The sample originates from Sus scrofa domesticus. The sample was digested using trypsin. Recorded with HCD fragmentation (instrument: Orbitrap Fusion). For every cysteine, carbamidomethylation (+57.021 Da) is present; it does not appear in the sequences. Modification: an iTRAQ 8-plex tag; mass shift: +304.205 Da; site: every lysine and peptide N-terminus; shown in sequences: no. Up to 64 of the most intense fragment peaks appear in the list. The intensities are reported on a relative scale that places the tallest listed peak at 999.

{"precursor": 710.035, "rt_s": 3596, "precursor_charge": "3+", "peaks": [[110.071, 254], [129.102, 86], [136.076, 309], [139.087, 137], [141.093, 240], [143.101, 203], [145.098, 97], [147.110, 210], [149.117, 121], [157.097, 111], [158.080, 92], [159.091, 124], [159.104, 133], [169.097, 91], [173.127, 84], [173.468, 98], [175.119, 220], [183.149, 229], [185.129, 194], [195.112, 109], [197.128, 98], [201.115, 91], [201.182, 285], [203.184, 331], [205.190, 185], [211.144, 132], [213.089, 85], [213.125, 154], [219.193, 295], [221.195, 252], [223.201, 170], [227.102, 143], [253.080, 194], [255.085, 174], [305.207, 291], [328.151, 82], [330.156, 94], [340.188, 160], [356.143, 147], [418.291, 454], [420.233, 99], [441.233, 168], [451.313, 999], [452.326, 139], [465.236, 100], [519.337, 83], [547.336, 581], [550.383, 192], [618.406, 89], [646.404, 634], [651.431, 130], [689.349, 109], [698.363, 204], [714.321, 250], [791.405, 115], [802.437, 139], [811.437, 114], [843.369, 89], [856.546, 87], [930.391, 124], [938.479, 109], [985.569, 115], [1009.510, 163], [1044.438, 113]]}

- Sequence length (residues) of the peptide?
  16 residues long.

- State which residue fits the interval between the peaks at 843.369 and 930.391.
  It works out to 87.022, which fits serine (S) (residue mass 87.032).

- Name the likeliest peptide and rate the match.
  LEVPLEVNSEGYMTSR
Confidence in the match: 99%
Other possibilities: nothing close

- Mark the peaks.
  - y(1), 175.119
- y(6), 714.321
- y(7), 843.369
- y(8), 930.391
- y(9), 1044.438
- b(1), 418.291
- b(2), 547.336
- b(3), 646.404
- b(5), 856.546
- b(6), 985.569
- a(2), 519.337
- a(3), 618.406
- imm. Y, 136.076

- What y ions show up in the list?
  y1, y6, y7, y8 and y9.

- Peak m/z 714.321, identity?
  m/z 714.321: y(6), the last 6 residues (GYMTSR), charge 1+.